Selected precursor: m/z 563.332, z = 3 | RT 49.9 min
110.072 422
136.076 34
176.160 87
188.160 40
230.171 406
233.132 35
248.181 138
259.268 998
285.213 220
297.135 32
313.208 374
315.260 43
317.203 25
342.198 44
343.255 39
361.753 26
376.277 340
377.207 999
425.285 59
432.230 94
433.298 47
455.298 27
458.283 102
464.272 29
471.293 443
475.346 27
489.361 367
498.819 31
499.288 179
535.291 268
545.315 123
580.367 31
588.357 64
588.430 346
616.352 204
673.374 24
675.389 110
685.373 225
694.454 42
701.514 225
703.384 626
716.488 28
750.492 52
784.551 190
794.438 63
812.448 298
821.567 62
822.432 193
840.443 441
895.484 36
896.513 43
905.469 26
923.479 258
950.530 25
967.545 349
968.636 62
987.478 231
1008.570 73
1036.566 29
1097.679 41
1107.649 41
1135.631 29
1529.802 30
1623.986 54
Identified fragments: immonium H at 110.07, whole tag at 230.17, a(1) at 315.26, b(1) at 343.26, y(1) at 376.28, b(2) at 458.28, y(2) at 489.36, b(3) at 545.32, a(4) at 588.36, y(3) at 588.43, b(4) at 616.35, y(10)(2+) at 673.37, a(5) at 675.39, b(5)-H2O at 685.37, y(4) at 701.51, b(5) at 703.38, y(5)-CH4SO at 784.55, a(6) at 812.45, b(6)-H2O at 822.43, b(6) at 840.44, b(7)-CH4SO at 923.48, b(7) at 987.48, b(8)-CH4SO at 1036.57, b(9)-CH4SO at 1135.63
Putative IDs:
- (+229.16)-IDSASHM(+15.99)IVLK(+229.16) | 99%
Monoisotopic mass: 1686.9744 Da | Protein's organism: Bacillus subtilis | Observed mass: 1686.974 Da | Residues the ladder does not order: none

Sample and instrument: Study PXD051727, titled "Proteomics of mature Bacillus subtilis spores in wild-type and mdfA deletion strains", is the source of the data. The sample under study is from Bacillus subtilis PY79. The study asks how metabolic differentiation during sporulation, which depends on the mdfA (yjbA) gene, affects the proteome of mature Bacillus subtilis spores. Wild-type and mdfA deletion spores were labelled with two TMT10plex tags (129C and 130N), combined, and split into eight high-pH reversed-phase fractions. Enzymatic digestion was performed using trypsin. Instrument of acquisition: Orbitrap Fusion.